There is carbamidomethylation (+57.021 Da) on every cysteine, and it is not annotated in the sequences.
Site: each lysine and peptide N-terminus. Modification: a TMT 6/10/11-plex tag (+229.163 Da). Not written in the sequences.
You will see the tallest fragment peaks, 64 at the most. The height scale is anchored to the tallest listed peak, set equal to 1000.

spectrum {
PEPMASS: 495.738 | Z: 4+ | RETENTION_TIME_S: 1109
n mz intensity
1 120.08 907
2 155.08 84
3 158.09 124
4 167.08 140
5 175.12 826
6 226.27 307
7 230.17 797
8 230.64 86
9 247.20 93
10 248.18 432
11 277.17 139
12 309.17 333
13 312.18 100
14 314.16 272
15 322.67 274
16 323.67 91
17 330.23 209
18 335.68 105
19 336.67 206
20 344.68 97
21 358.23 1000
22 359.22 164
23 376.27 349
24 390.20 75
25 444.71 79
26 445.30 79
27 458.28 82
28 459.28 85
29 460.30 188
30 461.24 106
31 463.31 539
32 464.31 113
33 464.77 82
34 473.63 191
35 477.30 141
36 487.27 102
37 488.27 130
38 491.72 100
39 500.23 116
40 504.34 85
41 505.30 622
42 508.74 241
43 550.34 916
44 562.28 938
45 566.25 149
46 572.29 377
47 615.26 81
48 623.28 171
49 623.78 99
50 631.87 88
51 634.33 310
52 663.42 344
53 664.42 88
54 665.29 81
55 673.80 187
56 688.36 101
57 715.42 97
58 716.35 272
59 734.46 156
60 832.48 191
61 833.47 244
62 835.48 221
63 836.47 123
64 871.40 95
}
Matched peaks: 175.12 -> y1 | 312.18 -> y2 | 572.29 -> y4 | 444.71 -> y6++ | 508.74 -> y7++ | 566.25 -> y8++ | 623.28 -> y9++ | 673.80 -> y10++ | 358.23 -> b1 | 505.30 -> b2 | 634.33 -> b3 | 158.09 -> y1-NH3 | 871.40 -> y6-NH3 | 500.23 -> y7-NH3++ | 665.29 -> y10-NH3++ | 488.27 -> b2-NH3 | 330.23 -> a1 | 477.30 -> a2 | 120.08 -> immonium F | 230.17 -> cleaved tag
Likeliest peptide: QFETNDQCRPYHR - 99%
Mods: only the fixed ones
Monoisotopic mass: 1978.9271 Da
Intensity explained: 43%
Bond coverage: 10 of 12
From protein: Sulfate transporter (SLC26A2, P50443)
Measured neutral mass: 1978.923 Da

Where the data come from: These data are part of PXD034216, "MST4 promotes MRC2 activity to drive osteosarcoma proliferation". Taxonomy: Homo sapiens. The sample: strain: SaOS-2; material: osteosarcoma cells; tmt mix: MST4 overexpression and empty vector control, three replicates each. Protease for the digest: trypsin. Acquisition details: instrument Orbitrap Fusion, fragmentation HCD.